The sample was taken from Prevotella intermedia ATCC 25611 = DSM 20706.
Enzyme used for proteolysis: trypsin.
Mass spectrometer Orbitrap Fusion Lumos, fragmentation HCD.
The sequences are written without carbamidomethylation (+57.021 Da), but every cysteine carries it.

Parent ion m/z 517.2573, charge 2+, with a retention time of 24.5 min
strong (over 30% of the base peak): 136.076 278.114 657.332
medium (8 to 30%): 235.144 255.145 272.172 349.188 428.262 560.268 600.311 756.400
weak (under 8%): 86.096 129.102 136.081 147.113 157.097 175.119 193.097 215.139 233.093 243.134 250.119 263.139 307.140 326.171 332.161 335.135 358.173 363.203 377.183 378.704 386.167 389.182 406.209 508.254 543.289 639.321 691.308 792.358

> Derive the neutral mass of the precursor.
1032.500 Da, found by subtracting 1.00728 from the m/z and multiplying the difference by 2.

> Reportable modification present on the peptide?
No.

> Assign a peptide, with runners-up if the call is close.
1) GGYVGGDGVPR (confidence 0.99)

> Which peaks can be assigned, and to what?
internal-VG-CO at 129.10, imm. Y at 136.08, internal-VG at 157.10, y1 at 175.12, a3 at 250.12, y2-NH3 at 255.15, y5-H2O(2+) at 263.14, y2 at 272.17, b3 at 278.11, a4 at 349.19, b4 at 377.18, y8(2+) at 378.70, y4 at 428.26, precursor-H2O(2+) at 508.25, y5 at 543.29, y6 at 600.31, y7-H2O at 639.32, y7 at 657.33, y8 at 756.40

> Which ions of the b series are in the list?
b3 and b4.

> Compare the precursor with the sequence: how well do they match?
Against the calculated m/z of 517.2567, the error is +1.1 ppm.

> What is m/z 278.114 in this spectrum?
The annotation at m/z 278.114 is b3, which stands for the first 3 residues (GGY), charge 1+.